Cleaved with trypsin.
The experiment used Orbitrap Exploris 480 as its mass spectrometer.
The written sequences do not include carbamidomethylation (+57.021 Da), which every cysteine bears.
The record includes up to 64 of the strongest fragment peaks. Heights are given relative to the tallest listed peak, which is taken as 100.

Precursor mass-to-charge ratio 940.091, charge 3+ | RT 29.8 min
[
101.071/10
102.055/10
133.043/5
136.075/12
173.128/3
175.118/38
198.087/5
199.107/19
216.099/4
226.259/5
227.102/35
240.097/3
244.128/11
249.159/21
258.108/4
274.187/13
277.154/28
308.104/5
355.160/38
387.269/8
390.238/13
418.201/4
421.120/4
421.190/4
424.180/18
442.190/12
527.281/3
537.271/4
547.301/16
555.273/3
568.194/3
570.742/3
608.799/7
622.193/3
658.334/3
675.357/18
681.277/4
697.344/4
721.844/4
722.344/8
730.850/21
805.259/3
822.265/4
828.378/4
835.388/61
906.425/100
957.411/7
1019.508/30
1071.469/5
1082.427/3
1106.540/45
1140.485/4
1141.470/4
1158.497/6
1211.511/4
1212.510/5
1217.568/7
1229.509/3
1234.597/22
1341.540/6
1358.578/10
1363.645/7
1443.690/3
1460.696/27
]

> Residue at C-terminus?
Arginine, symbol R.

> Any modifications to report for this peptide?
No, none.

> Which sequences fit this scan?
YLLFCMENSAEPEQSLACQCLVR (prob. 99%)

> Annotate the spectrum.
101.071  Q immonium
102.055  E immonium
133.043  C(cam) immonium
136.075  Y immonium
175.118  y1+
198.087  int QS-H2O
199.107  int EP-CO
216.099  int QS
227.102  int EP
240.097  int EQ-H2O
249.159  a2+
258.108  int EQ
274.187  y2+
277.154  b2+
308.104  int FC
355.160  int PEQ
387.269  y3+
390.238  b3+
418.201  y6++
421.120  int CME
421.190  int LFC
442.190  int PEQS
547.301  y4+
555.273  int PEQSL
608.799  y10-H2O++
658.334  y5-NH3+
675.357  y5+
697.344  b5+
721.844  y12-H2O++
722.344  y12-NH3++
730.850  y12++
828.378  b6+
835.388  y6+
906.425  y7+
957.411  b7+
1019.508  y8+
1071.469  b8+
1106.540  y9+
1140.485  b9-H2O+
1141.470  y19++
1158.497  b9+
1211.511  b10-H2O+
1212.510  b10-NH3+
1217.568  y10-NH3+
1234.597  y10+
1341.540  b11-NH3+
1358.578  b11+
1363.645  y11+
1460.696  y12+

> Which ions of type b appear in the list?
b2, b3, b5, b6, b7, b8, b9 and b11.

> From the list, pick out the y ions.
y1, y2, y3, y4, y5, y6, y7, y8, y9, y10, y11, y12 and y19.

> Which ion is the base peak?
m/z 906.425: y7+, the last 7 residues (ACQCLVR), charge 1+.